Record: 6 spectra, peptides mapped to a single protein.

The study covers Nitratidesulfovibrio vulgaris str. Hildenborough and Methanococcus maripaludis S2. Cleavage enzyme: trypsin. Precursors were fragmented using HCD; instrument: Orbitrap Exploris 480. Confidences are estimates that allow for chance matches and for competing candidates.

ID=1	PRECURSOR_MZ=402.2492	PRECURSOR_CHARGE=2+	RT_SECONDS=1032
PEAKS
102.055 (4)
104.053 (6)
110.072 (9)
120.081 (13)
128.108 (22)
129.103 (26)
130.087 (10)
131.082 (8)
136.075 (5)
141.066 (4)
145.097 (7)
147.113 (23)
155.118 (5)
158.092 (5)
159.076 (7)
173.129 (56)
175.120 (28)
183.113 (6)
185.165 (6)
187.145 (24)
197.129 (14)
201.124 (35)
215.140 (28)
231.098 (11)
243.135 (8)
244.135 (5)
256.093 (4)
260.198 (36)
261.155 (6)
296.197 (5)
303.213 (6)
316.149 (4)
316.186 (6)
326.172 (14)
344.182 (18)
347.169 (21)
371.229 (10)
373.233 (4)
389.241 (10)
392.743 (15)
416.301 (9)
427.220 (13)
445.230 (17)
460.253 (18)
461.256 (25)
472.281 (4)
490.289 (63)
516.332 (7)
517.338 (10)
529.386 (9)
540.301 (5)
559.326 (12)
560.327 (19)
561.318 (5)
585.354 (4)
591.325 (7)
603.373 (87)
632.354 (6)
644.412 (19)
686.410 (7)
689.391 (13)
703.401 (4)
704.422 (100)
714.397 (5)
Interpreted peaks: 147.113 -> y1, 260.198 -> y2, 389.241 -> y3, 490.289 -> y4, 603.373 -> y5, 704.422 -> y6, 201.124 -> b2, 129.103 -> y1-H2O, 130.087 -> y1-NH3, 371.229 -> y3-H2O, 472.281 -> y4-H2O, 686.410 -> y6-H2O, 183.113 -> b2-H2O, 296.197 -> b3-H2O, 173.129 -> a2, 187.145 -> int. TI-CO, 197.129 -> int. TI-H2O, 215.140 -> int. TI, 231.098 -> int. TE, 243.135 -> int. EI, 316.186 -> int. TIT, 326.172 -> int. ITE-H2O, 344.182 -> int. ITE, 445.230 -> int. TITE, 102.055 -> immonium E
Peptide call: VTITEIK
Reliability: confident, 99%

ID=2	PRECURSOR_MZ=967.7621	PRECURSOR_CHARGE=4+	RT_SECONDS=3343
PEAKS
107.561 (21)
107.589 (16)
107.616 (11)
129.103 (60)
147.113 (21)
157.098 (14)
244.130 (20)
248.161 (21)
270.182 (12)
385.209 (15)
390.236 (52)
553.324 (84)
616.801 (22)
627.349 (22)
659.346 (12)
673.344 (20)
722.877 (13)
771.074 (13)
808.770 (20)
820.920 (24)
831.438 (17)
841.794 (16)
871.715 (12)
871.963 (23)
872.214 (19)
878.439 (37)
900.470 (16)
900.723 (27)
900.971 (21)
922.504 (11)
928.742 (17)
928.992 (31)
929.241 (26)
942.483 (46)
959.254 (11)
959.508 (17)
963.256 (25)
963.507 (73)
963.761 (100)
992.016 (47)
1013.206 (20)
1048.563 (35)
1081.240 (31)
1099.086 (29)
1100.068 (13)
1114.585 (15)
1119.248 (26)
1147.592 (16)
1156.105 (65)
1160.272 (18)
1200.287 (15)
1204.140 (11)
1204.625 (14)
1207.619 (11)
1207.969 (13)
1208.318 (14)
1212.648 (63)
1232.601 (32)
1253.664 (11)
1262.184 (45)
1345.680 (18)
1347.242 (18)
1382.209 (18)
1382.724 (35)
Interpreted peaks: 147.113 -> y1, 248.161 -> y2, 390.236 -> y4, 553.324 -> y10²⁺, 820.920 -> y15²⁺, 878.439 -> y16²⁺, 942.483 -> y17²⁺, 992.016 -> y18²⁺, 1048.563 -> y19²⁺, 1099.086 -> y20²⁺, 1156.105 -> y21²⁺, 771.074 -> y21³⁺, 1212.648 -> y22²⁺, 808.770 -> y22³⁺, 1262.184 -> y23²⁺, 841.794 -> y23³⁺, 1347.242 -> y25²⁺, 1013.206 -> y29³⁺, 1081.240 -> y31³⁺, 1119.248 -> y32³⁺, 1200.287 -> y34³⁺, 900.470 -> y34⁴⁺, 928.742 -> y35⁴⁺, 157.098 -> b2, 270.182 -> b3, 385.209 -> b4, 627.349 -> b6, 831.438 -> b8, 1232.601 -> b13, 616.801 -> b13²⁺, 1345.680 -> b14, 673.344 -> b14²⁺, 722.877 -> b15²⁺, 1382.209 -> b27²⁺, 1160.272 -> b33³⁺, 1207.619 -> b35³⁺, 244.130 -> y5-H2O²⁺, 1147.592 -> y21-NH3²⁺, 1204.140 -> y22-NH3²⁺, 1253.664 -> y23-NH3²⁺, 129.103 -> a2, 963.256 -> precursor-H2O⁴⁺, 963.507 -> precursor-NH3⁴⁺, 900.723 -> y34⁴⁺ 13C, 900.971 -> y34⁴⁺ 13C2, 928.992 -> y35⁴⁺ 13C, 929.241 -> y35⁴⁺ 13C2, 963.761 -> precursor-NH3⁴⁺ 13C
Peptide call: GVIDKNGFGSEAGIVLNTLVKDFGSEDARLFLDAATK
Reliability: confident, 99%

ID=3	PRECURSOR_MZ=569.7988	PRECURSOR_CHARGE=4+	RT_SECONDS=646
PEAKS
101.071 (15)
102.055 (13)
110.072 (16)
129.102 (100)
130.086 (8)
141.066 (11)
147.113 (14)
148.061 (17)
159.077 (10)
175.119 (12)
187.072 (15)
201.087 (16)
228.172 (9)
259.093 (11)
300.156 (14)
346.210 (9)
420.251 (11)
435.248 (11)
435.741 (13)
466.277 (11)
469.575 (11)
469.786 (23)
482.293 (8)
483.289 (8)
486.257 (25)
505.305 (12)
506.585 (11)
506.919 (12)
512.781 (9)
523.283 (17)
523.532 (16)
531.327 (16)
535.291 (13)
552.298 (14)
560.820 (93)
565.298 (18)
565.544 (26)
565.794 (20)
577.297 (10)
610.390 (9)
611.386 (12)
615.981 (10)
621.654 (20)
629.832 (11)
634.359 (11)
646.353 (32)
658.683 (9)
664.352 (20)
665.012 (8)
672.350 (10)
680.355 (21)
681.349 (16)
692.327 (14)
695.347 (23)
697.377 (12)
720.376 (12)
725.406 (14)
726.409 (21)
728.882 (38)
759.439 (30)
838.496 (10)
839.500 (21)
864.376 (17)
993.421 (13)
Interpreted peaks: 147.113 -> y1, 346.210 -> y3, 531.327 -> y5, 646.353 -> y6, 759.439 -> y7, 512.781 -> y9²⁺, 629.832 -> y11²⁺, 680.355 -> y12²⁺, 728.882 -> y13²⁺, 486.257 -> y13³⁺, 621.654 -> y16³⁺, 664.352 -> y17³⁺, 697.377 -> y18³⁺, 523.283 -> y18⁴⁺, 187.072 -> b2, 577.297 -> b5, 692.327 -> b6, 695.347 -> b12²⁺, 506.585 -> b13³⁺, 129.102 -> y1-H2O, 130.086 -> y1-NH3, 435.248 -> y8-H2O²⁺, 435.741 -> y8-NH3²⁺, 720.376 -> y13-NH3²⁺, 159.077 -> a2, 565.298 -> precursor-H2O⁴⁺, 565.544 -> precursor-NH3⁴⁺, 535.291 -> int. KYDK, 101.071 -> immonium Q, 110.072 -> immonium H, 506.919 -> b13³⁺ 13C, 523.532 -> y18⁴⁺ 13C, 565.794 -> precursor-NH3⁴⁺ 13C
Peptide call: ADVKYDKPTAYHQLDGKAQK
Reliability: confident, 99%

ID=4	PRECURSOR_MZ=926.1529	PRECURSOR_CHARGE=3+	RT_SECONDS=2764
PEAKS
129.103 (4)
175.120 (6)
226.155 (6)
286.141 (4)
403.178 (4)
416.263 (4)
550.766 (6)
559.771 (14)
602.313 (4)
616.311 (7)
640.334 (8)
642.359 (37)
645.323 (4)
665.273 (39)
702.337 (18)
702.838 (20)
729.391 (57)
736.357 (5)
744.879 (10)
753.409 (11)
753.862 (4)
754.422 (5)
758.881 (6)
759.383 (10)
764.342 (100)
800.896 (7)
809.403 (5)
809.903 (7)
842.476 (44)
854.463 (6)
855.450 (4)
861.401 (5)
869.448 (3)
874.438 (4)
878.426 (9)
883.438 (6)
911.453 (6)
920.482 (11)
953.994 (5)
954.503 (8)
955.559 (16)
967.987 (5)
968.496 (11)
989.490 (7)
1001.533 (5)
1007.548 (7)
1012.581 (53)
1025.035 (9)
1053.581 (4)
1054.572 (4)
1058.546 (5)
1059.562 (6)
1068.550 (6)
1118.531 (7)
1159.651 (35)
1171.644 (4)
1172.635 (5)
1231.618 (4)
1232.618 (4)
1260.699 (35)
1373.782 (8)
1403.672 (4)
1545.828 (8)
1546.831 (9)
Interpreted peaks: 175.120 -> y1, 416.263 -> y3, 642.359 -> y5, 729.391 -> y6, 842.476 -> y7, 955.559 -> y8, 1012.581 -> y9, 1159.651 -> y10, 1260.699 -> y11, 1373.782 -> y12, 1545.828 -> y14, 403.178 -> b3, 665.273 -> b5, 764.342 -> b6, 861.401 -> b7, 989.490 -> b8, 1118.531 -> b9, 559.771 -> b9²⁺, 1231.618 -> b10, 616.311 -> b10²⁺, 1403.672 -> b12, 702.337 -> b12²⁺, 758.881 -> b13²⁺, 809.403 -> b14²⁺, 911.453 -> b16²⁺, 967.987 -> b17²⁺, 550.766 -> b9-H2O²⁺, 800.896 -> b14-NH3²⁺, 920.482 -> precursor-NH3³⁺, 226.155 -> int. PK, 286.141 -> int. IGD, 640.334 -> int. PKEIGD, 702.838 -> b12²⁺ 13C, 759.383 -> b13²⁺ 13C, 809.903 -> b14²⁺ 13C, 1232.618 -> b10 13C, 1546.831 -> y14 13C
Peptide call: MDRFDVPKEIGDITFGLLSPEQIR
Reliability: confident, 99%

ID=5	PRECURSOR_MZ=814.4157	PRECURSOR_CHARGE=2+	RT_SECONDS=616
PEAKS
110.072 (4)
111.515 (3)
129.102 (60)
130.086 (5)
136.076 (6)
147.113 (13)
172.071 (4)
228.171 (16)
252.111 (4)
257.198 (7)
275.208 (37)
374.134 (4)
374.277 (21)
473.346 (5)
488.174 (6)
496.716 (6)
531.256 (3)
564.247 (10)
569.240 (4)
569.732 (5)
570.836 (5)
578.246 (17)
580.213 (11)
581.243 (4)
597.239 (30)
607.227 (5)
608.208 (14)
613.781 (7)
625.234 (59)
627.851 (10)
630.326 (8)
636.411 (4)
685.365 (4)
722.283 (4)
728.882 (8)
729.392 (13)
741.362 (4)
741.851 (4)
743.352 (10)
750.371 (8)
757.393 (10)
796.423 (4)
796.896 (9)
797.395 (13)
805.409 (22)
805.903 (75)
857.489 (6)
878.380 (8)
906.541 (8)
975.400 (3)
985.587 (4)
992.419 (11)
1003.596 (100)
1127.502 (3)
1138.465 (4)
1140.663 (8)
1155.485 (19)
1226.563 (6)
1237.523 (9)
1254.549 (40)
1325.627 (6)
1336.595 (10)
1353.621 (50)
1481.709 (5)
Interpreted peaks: 147.113 -> y1, 275.208 -> y2, 374.277 -> y3, 473.346 -> y4, 636.411 -> y5, 906.541 -> y8, 1003.596 -> y9, 1140.663 -> y10, 570.836 -> y10²⁺, 627.851 -> y11²⁺, 685.365 -> y12²⁺, 728.882 -> y13²⁺, 757.393 -> y14²⁺, 172.071 -> b2, 374.134 -> b4, 488.174 -> b5, 625.234 -> b6, 722.283 -> b7, 878.380 -> b9, 992.419 -> b10, 496.716 -> b10²⁺, 1155.485 -> b11, 578.246 -> b11²⁺, 1254.549 -> b12, 1353.621 -> b13, 1481.709 -> b14, 741.362 -> b14²⁺, 129.102 -> y1-H2O, 130.086 -> y1-NH3, 257.198 -> y2-H2O, 607.227 -> b6-H2O, 608.208 -> b6-NH3, 975.400 -> b10-NH3, 1138.465 -> b11-NH3, 569.240 -> b11-H2O²⁺, 569.732 -> b11-NH3²⁺, 1237.523 -> b12-NH3, 1336.595 -> b13-NH3, 597.239 -> a6, 1226.563 -> a12, 1325.627 -> a13, 805.409 -> precursor-H2O²⁺, 805.903 -> precursor-NH3²⁺, 228.171 -> int. VK, 252.111 -> int. NH, 531.256 -> int. PGVNY, 630.326 -> int. PGVNYV, 110.072 -> immonium H, 136.076 -> immonium Y
Peptide call: NGSDNHPGVNYVVKK
Reliability: confident, 99%

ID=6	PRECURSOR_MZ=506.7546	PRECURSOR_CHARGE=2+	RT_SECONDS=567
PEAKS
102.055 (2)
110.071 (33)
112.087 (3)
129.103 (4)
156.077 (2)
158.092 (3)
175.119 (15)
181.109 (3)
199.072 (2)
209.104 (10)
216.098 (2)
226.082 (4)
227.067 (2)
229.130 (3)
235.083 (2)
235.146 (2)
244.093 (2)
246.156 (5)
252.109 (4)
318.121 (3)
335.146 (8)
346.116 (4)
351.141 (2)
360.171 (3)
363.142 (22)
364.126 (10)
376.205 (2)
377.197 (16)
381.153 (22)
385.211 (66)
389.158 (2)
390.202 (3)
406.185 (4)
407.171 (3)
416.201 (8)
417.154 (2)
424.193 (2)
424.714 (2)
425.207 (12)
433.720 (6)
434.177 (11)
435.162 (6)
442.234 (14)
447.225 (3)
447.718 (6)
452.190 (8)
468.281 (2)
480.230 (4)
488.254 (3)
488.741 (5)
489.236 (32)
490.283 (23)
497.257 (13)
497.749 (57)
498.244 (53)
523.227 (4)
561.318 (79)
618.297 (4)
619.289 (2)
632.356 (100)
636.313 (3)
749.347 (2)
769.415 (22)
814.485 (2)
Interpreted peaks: 175.119 -> y1, 246.156 -> y2, 377.197 -> y3, 490.283 -> y4, 561.318 -> y5, 632.356 -> y6, 769.415 -> y7, 385.211 -> y7²⁺, 442.234 -> y8²⁺, 244.093 -> b2, 381.153 -> b3, 452.190 -> b4, 523.227 -> b5, 636.313 -> b6, 158.092 -> y1-NH3, 229.130 -> y2-NH3, 360.171 -> y3-NH3, 433.720 -> y8-NH3²⁺, 226.082 -> b2-H2O, 227.067 -> b2-NH3, 363.142 -> b3-H2O, 364.126 -> b3-NH3, 434.177 -> b4-H2O, 435.162 -> b4-NH3, 618.297 -> b6-H2O, 619.289 -> b6-NH3, 749.347 -> b7-H2O, 102.055 -> a1, 216.098 -> a2, 424.193 -> a4, 497.749 -> precursor-H2O²⁺, 498.244 -> precursor-NH3²⁺, 181.109 -> int. HA-CO, 209.104 -> int. HA, 252.109 -> int. NH, 110.071 -> immonium H, 112.087 -> immonium R-NH3
Peptide call: ENHAALMAR
Reliability: confident, 99%

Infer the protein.
DNA-directed RNA polymerase subunit Rpo1N (rpoA1, Q6LXI8, Methanococcus maripaludis).

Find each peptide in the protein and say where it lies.
MDRFDVPKEIGDITFGLLSPEQIR (1-24), VTITEIK (108-114), ADVKYDKPTAYHQLDGKAQK (157-176), NGSDNHPGVNYVVKK (370-384), GVIDKNGFGSEAGIVLNTLVKDFGSEDARLFLDAATK (605-641), ENHAALMAR (730-738).

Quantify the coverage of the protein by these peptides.
Coverage: 112 of 889 residues, 13%.